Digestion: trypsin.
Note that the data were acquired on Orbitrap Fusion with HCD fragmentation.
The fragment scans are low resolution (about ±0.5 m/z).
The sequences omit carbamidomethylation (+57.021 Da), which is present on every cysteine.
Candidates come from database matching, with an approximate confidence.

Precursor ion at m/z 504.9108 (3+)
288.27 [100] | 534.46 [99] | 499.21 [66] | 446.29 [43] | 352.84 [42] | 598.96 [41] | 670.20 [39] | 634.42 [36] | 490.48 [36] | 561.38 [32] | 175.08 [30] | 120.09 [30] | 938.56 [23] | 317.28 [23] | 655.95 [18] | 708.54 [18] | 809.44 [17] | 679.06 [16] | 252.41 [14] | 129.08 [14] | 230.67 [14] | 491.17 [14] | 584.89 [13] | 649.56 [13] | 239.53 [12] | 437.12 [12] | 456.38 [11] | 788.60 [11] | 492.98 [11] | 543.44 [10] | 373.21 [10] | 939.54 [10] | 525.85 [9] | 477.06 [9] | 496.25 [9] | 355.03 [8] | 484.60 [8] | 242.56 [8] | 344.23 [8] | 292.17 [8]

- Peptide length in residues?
  12 residues in total.

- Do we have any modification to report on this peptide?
  No, none.

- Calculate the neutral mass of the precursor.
  Result 1511.711 Da; calc: (m/z − 1.00728) × 3.

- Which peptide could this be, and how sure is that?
  FRRDETFDEAAR
ID confidence: confident, 99%
Runners-up: n/a

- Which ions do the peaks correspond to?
  imm(F) at 120.09; y1 at 175.08; b3^2 at 230.67; b4^2 at 288.27; y3 at 317.28; b5^2 at 352.84; y6^2 at 355.03; y4 at 446.29; b7^2 at 477.06; prec-H2O^3 at 499.21; b8^2 at 534.46; y5 at 561.38; b9^2 at 598.96; b10^2 at 634.42; b11^2 at 670.20; y6 at 708.54; y7 at 809.44; y8 at 938.56; y8+i at 939.54

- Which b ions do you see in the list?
  b3, b4, b5, b7, b8, b9, b10 and b11.

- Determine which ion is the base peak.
  m/z 288.27, ion b4^2, the first 4 residues (FRRD), charge 2+.

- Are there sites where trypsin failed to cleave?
  2 missed, following R2 and R3.

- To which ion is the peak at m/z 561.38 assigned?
  The peak at m/z 561.38 is the ion y5, which here means the last 5 residues (DEAAR), charge 1+.